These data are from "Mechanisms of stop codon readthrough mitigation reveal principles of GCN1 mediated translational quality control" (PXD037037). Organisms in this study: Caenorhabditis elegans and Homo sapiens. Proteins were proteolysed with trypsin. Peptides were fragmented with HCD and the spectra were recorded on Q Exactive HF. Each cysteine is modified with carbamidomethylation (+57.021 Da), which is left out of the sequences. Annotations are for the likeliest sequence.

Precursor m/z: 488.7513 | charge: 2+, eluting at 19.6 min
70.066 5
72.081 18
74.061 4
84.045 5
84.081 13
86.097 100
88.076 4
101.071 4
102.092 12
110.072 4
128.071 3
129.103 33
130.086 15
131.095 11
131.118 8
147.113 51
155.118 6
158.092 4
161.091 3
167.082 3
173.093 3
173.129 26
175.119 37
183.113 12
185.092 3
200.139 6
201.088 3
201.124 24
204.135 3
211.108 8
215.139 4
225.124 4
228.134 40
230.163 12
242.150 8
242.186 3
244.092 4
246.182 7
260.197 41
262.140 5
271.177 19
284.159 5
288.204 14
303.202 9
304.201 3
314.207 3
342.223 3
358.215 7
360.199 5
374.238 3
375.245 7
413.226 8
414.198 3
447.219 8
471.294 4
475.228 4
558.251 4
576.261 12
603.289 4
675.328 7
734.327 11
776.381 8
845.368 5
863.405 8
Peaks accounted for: [(72.081, "immonium V"), (74.061, "immonium T"), (84.045, "immonium E-H2O"), (84.081, "immonium K-NH3"), (86.097, "immonium L/I"), (129.103, "y1-H2O"), (130.086, "y1-NH3"), (147.113, "y1"), (173.129, "a2"), (183.113, "b2-H2O"), (201.124, "b2"), (244.092, "internal EN"), (262.140, "y2"), (284.159, "b3-H2O"), (414.198, "internal VENA"), (447.219, "y4"), (558.251, "y5-H2O"), (576.261, "y5"), (675.328, "y6"), (776.381, "y7"), (863.405, "y8")]
Best candidate: LSTVENADK
Assignment confidence: almost certain, 99%
Also possible: nothing close
Monoisotopic mass: 975.4873 Da; Share of listed intensity explained: 50%; Bond coverage: 7 of 8; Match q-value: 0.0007; Taxon: Caenorhabditis elegans; Observed mass: 975.488 Da